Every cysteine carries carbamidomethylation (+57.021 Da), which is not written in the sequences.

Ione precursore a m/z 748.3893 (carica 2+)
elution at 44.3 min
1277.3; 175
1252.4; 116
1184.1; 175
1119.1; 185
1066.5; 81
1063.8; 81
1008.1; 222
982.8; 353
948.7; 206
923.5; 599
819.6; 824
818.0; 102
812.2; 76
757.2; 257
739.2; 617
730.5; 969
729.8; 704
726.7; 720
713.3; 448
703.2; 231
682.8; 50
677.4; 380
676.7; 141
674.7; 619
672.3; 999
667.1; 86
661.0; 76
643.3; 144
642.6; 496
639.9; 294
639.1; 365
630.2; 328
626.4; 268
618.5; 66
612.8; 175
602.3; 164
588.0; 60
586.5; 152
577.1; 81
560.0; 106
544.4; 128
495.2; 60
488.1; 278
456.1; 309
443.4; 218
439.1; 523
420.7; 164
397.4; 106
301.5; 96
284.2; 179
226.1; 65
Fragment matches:
mz,ion
226.1,b2-H2O
488.1,b4
639.1,b11²⁺
672.3,b6
674.7,b12²⁺
677.4,y6
739.2,precursor-H2O²⁺
819.6,b7
1252.4,y11
Candidate: SRIMALM[Oxidation]PFTLAE (confidence 0.99)
Mods: oxidation on M7 | Formula: C66H110N16O19S2 | Precursor error: +4.4 ppm | Share of listed intensity explained: 30% | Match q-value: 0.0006 | Protein match: Small ribosomal subunit protein bS18 (rpsR, A0A2T5III7) | Position in protein: 68-80 | Species: Trichococcus patagoniensis | Residues whose order the peaks leave open: S1-R2, I3-M4, A5-L6, P8-L11

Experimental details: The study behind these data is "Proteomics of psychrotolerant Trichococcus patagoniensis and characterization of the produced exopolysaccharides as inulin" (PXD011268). The sample originates from Trichococcus patagoniensis. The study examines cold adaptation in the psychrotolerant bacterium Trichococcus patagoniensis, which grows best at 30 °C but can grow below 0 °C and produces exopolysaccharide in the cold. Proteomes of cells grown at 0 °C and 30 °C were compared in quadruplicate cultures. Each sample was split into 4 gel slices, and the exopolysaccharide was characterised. Sample details: strain: DSM 18806T; material: cells; treatment: growth at 30 °C; extract: French press lysate, in-gel tryptic digest; fraction: gel slice d. Digestion enzyme: trypsin. Fragmentation was carried out by CID, with LTQ Orbitrap as the instrument. Low-resolution MS/MS; allow 0.5 m/z on fragment masses.